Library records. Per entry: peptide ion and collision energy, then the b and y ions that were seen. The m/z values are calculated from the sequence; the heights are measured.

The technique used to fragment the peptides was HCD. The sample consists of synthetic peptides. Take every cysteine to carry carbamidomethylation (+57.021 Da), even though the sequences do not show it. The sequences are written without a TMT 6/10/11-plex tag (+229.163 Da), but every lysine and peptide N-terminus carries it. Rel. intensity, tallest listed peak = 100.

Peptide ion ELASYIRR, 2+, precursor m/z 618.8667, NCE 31
175.119 100 y1
331.220 4 y2
359.213 11 b1
439.764 3 y7++
444.304 2 y3
472.297 5 b2
531.811 14 b7++
543.334 5 b3
607.367 1 y4
630.366 4 b4
694.399 3 y5
765.437 4 y6
793.429 9 b5
878.521 7 y7
906.513 9 b6
1062.615 59 b7

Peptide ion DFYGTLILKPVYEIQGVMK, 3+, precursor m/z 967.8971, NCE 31
345.197 9 b1
376.276 39 y1
492.266 9 b2
507.316 13 y2
655.329 9 b3
663.406 22 y4
755.458 100 b9++
791.465 13 y5
813.398 4 b5
853.518 13 b11++
875.521 22 y11++
904.549 13 y6
926.482 13 b6
932.063 9 y12++
935.050 13 b12++
999.571 26 b13++
1033.591 9 y7
1039.566 9 b7
1045.147 9 y14++
1056.113 13 b14++
1120.143 17 b15++
1152.650 9 b8
1196.655 9 y8
1198.188 13 b17++
1279.247 9 y18++
1392.776 35 y10
1509.908 9 b9

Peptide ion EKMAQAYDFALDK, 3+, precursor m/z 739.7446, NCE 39
246.155 3 y2++
358.739 12 b2++
359.213 12 b1
376.276 96 y1
424.259 13 b3++
459.778 32 b4++
491.303 41 y2
523.807 69 b5++
559.326 53 b6++
604.387 36 y3
640.857 11 b7++
675.424 31 y4
698.371 100 b8++
716.471 6 b2
771.905 13 b9++
807.424 7 b10++
822.492 19 y5
847.511 5 b3
918.548 6 b4
930.010 3 y12++
937.519 13 y6
1046.607 7 b5
1100.583 7 y7
1117.644 4 b6

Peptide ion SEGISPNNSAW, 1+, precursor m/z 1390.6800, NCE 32
317.202 9 b1
446.245 23 b2
503.266 31 b3
616.350 69 b4
688.305 16 y6
703.382 100 b5
775.337 7 y7
800.435 3 b6
914.478 21 b7
1028.521 33 b8
1115.553 31 b9
1186.590 31 b10